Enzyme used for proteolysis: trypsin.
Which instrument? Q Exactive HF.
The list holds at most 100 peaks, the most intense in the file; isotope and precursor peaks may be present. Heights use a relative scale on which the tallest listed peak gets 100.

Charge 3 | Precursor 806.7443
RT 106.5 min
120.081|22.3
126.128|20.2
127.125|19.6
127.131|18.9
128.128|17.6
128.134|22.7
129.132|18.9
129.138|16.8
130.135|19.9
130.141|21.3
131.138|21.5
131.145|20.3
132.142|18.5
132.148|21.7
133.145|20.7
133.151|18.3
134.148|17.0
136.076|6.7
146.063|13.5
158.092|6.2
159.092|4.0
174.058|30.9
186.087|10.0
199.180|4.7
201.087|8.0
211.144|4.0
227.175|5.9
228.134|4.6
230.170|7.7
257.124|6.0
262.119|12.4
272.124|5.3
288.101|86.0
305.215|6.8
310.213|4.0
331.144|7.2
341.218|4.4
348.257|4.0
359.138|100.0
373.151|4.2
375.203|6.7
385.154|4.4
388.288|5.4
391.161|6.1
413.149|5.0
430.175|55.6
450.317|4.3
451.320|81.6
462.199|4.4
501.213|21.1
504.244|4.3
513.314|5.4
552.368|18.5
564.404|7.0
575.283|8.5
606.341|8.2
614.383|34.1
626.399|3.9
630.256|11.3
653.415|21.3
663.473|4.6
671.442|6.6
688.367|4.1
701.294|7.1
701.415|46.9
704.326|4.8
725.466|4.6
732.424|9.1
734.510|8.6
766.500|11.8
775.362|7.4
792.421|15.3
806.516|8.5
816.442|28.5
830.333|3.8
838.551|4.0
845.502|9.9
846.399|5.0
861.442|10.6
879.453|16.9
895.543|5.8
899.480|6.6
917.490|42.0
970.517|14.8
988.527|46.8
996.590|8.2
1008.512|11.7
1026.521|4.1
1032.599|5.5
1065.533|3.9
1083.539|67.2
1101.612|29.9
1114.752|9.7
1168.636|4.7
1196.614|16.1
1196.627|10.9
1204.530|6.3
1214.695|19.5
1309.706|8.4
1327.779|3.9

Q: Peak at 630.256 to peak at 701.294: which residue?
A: They sit 71.038 apart, and that matches alanine (A) (residue mass 71.037).

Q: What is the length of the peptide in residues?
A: 19 amino acid residues.

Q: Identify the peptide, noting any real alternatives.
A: [Acetyl]-MNAAAEAEFNILLATDSYK[TMTpro] (confident)

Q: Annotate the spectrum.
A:
120.081  Imm-F
126.128  reporter ion
127.125  reporter ion
127.131  reporter ion
128.128  reporter ion
128.134  reporter ion
129.132  reporter ion
129.138  reporter ion
130.135  reporter ion
130.141  reporter ion
131.138  reporter ion
131.145  reporter ion
132.142  reporter ion
132.148  reporter ion
133.145  reporter ion
133.151  reporter ion
134.148  reporter ion
136.076  Imm-Y
146.063  a1
158.092  internal NA-CO
174.058  b1
186.087  internal NA
199.180  internal IL-CO
201.087  internal AE
227.175  internal IL
228.134  internal NI
257.124  internal NAA
262.119  internal FN
272.124  internal AAE
288.101  b2
305.215  tag ion
331.144  a3
341.218  internal NIL
359.138  b3
373.151  internal EFN-H2O
375.203  internal FNI
391.161  internal EFN
413.149  b4-NH3
430.175  b4
451.320  y1
462.199  internal AEFN
501.213  b5
504.244  internal EFNI
614.383  y2
630.256  b6
701.294  b7
701.415  y3
816.442  y4
830.333  b8
899.480  y5-H2O
917.490  y5
970.517  y6-H2O
988.527  y6
1101.612  y7
1204.530  b11
1214.695  y8
1327.779  y9

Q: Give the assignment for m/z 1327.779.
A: Assignment for m/z 1327.779: y9, i.e. the last 9 residues (ILLATDSYK), charge 1+.

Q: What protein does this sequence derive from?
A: Nicotinamide phosphoribosyltransferase (Nampt, Q80Z29), residues 1 to 19.

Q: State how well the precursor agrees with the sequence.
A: The expected m/z is 806.7442, making the error +0.1 ppm.

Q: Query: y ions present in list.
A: y1, y2, y3, y4, y5, y6, y7, y8 and y9.